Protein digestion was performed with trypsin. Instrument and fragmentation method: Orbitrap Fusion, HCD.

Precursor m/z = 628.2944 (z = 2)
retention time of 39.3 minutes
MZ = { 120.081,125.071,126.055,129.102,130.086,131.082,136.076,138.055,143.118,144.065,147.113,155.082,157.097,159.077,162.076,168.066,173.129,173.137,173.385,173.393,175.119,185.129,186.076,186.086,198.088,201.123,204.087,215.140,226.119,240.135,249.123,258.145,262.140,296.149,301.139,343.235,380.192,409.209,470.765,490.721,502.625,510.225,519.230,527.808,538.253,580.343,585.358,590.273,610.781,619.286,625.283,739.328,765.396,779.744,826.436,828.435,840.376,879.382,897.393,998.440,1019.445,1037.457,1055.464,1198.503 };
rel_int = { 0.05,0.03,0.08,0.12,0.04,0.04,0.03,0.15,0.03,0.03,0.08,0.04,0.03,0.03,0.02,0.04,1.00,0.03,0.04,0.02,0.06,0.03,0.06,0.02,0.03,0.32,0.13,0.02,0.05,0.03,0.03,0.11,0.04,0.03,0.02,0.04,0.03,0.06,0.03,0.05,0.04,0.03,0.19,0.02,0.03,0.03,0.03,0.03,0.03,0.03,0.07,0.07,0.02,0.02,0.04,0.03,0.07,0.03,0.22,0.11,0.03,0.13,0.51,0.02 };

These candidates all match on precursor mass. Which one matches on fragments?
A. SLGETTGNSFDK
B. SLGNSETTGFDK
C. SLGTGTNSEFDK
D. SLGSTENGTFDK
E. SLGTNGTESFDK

C (SLGTGTNSEFDK).

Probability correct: 99%
Marked peaks:
  147.113 y1
  262.140 y2
  409.209 y3
  538.253 y4
  625.283 y5
  739.328 y6
  840.376 y7
  897.393 y8
  998.440 y9
  1055.464 y10
  201.123 b2
  258.145 b3
  129.102 y1-H2O
  130.086 y1-NH3
  879.382 y8-H2O
  490.721 y9-H2O²⁺
  1037.457 y10-H2O
  519.230 y10-H2O²⁺
  240.135 b3-H2O
  173.129 a2
  619.286 parent-H2O²⁺
  131.082 int(GT-CO)
  159.077 int(GT)
  120.081 imm. F